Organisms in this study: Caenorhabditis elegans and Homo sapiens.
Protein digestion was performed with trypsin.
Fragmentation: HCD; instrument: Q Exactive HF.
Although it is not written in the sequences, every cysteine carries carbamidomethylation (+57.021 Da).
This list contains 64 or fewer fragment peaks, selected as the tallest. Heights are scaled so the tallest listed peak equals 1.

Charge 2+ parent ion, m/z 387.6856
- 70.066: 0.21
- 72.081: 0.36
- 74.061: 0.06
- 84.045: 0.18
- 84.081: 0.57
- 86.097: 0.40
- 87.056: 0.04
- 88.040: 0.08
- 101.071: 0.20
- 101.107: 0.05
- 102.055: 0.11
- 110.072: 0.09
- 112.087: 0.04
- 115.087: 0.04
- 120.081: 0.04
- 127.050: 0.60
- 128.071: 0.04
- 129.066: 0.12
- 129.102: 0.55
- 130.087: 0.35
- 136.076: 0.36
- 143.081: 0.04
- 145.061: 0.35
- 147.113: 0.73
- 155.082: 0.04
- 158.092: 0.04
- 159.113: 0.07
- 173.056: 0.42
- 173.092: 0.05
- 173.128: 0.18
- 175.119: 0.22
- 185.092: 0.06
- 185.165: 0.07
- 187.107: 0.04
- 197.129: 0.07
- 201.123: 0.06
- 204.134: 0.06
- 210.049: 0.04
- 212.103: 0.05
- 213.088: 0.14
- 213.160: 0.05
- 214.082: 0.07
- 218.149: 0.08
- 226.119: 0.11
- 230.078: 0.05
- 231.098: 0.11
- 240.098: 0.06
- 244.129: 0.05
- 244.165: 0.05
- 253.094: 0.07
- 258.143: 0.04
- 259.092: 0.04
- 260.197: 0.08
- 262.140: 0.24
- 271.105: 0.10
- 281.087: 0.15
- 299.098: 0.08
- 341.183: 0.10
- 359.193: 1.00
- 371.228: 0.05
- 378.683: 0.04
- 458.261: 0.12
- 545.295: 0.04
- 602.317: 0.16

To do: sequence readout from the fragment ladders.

The precursor sits at m/z 387.6856 with charge 2+, so the neutral mass is 773.357 Da.

Starting from water plus a proton (19.018), the y series reads from the C-terminus:
y1 147.113: +128.095 = K
y2 262.140: +115.027 = D
y3 359.193: +97.053 = P
y4 458.261: +99.068 = V
y5 545.295: +87.034 = S
y6 602.317: +57.022 = G
Taking the last y ion from MH+ leaves 172.05 = a gap that could be D + G

The b-ion series, read from the N-terminus, with a start of 1.007 (one proton):
b2 173.056: +172.049 = a gap that could be D + G
b3 230.078: +57.022 = G

The steps fix (172.049 Da)GSVPDK, where a mass stands for residues that they leave open.

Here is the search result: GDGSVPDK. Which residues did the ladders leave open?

The gap of 172.049 is GD, calculated 172.048.
Whole peptide: calculated 773.356 Da, measured 773.357.

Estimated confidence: near certain, 99%
Marked peaks:
147.113	y1+
262.140	y2+
359.193	y3+
458.261	y4+
545.295	y5+
602.317	y6+
173.056	b2+
230.078	b3+
129.102	y1-H2O+
130.087	y1-NH3+
244.129	y2-H2O+
341.183	y3-H2O+
299.098	b4-H2O+
145.061	a2+
378.683	prec-H2O++
159.113	internal SV-CO
185.092	internal PD-CO
187.107	internal SV
197.129	internal VP
213.088	internal PD
70.066	imm. P
72.081	imm. V
84.081	imm. K-NH3
88.040	imm. D
101.107	imm. K